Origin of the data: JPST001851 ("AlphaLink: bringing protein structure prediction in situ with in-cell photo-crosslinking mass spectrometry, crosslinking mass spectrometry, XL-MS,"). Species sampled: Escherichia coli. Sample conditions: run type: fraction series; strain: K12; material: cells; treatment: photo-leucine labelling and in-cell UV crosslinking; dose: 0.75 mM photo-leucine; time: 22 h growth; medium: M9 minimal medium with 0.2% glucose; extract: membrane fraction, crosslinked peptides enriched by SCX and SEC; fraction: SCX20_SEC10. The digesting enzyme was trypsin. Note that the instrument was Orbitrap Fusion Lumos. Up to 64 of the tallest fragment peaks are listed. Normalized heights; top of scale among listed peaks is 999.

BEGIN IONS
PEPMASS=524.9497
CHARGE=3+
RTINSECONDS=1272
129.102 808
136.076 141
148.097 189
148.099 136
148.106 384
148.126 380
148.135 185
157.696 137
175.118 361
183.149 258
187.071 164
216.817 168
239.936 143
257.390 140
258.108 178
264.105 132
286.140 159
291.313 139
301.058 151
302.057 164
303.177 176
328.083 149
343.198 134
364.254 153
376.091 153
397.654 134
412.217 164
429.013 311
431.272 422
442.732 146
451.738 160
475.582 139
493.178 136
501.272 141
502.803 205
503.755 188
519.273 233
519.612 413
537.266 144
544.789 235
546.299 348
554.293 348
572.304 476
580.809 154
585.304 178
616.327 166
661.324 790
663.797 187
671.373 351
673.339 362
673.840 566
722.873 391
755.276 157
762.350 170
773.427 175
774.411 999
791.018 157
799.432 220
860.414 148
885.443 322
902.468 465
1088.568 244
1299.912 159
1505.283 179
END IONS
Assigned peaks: 175.118 [y1], 187.071 [internal DA], 258.108 [internal DAA], 286.140 [internal VDA], 303.177 [y2], 343.198 [b3], 431.272 [y3], 442.732 [y7-H2O^2], 451.738 [y7^2], 501.272 [y8^2], 519.273 [parent-NH3^3], 519.612 [parent-NH3^3 M+1], 544.789 [y9^2], 546.299 [y4], 554.293 [b6-H2O], 572.304 [b6], 661.324 [y5], 671.373 [b7], 673.339 [y12^2], 673.840 [y12^2 M+1], 722.873 [y13^2], 774.411 [y6], 799.432 [b8], 885.443 [y7-NH3], 902.468 [y7], 1088.568 [y9]
Sequence: KVDAASVQLDDKQR (near certain, 99%)
Elemental formula: C65H113N21O24
Calculated monoisotopic mass: 1571.8267 Da
Share of listed intensity explained: 54%
Backbone bonds with an ion: 12 of 13
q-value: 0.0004
Taxon: Escherichia coli
Measured neutral mass: 1571.827 Da
Order not fixed by the main ion series: none